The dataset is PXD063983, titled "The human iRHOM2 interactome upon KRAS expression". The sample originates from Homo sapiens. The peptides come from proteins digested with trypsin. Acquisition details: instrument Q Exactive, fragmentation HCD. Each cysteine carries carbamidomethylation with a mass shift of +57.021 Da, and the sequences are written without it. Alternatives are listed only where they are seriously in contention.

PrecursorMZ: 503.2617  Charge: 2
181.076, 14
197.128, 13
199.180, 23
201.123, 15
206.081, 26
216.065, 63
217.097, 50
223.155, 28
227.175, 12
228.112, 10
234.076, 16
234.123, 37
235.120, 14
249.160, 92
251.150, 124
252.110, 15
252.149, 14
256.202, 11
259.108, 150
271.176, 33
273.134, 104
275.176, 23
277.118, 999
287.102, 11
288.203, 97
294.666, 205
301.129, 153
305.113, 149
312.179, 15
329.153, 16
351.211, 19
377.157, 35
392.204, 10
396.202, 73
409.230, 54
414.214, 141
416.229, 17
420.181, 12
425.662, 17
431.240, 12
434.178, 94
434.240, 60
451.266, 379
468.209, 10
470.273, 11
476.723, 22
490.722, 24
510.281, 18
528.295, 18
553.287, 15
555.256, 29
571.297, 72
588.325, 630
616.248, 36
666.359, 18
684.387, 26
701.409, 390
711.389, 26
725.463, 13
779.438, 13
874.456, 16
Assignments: {"y2": 288.203, "y3": 451.266, "y4": 588.325, "y4^2+": 294.666, "y5": 701.409, "y5^2+": 351.211, "b2": 305.113, "b4": 555.256, "y2-NH3": 271.176, "y3-NH3": 434.240, "y4-NH3": 571.297, "y5-NH3": 684.387, "b2-H2O": 287.102, "a2": 277.118, "LH-CO internal": 223.155, "LH internal": 251.150, "HY-CO internal": 273.134, "HY internal": 301.129, "YLH internal": 414.214}
Candidates, best first: {"[Delta:H(2)C(2)]-DYLHYIR": "more likely than not, 80%"}
Precursor neutral mass: 1004.509 Da